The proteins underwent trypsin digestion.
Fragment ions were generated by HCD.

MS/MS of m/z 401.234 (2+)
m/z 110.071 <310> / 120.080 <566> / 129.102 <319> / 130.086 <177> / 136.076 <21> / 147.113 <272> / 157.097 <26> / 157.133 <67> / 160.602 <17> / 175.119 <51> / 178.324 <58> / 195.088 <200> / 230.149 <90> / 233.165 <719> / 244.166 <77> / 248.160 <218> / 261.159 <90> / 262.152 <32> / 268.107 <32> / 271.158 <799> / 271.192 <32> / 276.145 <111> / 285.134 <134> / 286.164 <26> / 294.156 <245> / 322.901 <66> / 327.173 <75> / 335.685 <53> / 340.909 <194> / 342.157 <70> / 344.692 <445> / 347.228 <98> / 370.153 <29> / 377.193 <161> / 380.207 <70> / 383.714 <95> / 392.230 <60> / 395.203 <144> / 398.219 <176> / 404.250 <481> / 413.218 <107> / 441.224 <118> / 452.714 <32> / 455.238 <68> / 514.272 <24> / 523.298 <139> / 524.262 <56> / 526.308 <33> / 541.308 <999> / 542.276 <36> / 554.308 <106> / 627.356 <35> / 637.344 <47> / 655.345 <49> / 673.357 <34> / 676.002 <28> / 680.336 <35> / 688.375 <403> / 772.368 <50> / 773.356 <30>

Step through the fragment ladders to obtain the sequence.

Precursor m/z 401.234, charge 2+, neutral mass 800.453 Da.

y-ion ladder, read starting at the C-terminus, from H2O plus a proton (19.018):
y1 147.113: +128.095 = K
y2 248.160: +101.047 = T
y3 347.228: +99.068 = V
y4 404.250: +57.022 = G
y5 541.308: +137.058 = H
y6 688.375: +147.067 = F
From the last y ion to the intact peptide (MH+): 113.09 = L/I

The b series is read from the N-terminus and starts from a proton (1.007):
b2 261.159: +260.152 = a gap consistent with F + L/I
b3 398.219: +137.060 = H
b4 455.238: +57.019 = G
b5 554.308: +99.070 = V
Mass difference, last b ion to MH+ minus H2O: 229.14 = a gap consistent with K + T

matched_peptide = LFHGVTK; calculated_mass = 800.454 Da. Telling L from I takes more than these masses.

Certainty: 99%
Peak annotations: 541.308: y5, 271.158: y5++, 233.165: a2, 120.080: Imm-F, 404.250: y4, 344.692: y6++, 688.375: y6, 129.102: y1-H2O, 110.071: Imm-H, 147.113: y1, 294.156: int HGV, 248.160: y2, 195.088: int HG, 130.086: y1-NH3, 398.219: b3, 395.203: int HGVT, 523.298: y5-H2O, 285.134: int FH, 441.224: int FHGV, 554.308: b5, 347.228: y3, 230.149: y2-H2O, 261.159: b2, 380.207: b3-H2O, 342.157: int FHG, 455.238: b4, 392.230: prec-H2O++, 335.685: y6-H2O++, 637.344: b6-H2O, 262.152: y5-H2O++, 157.097: int GV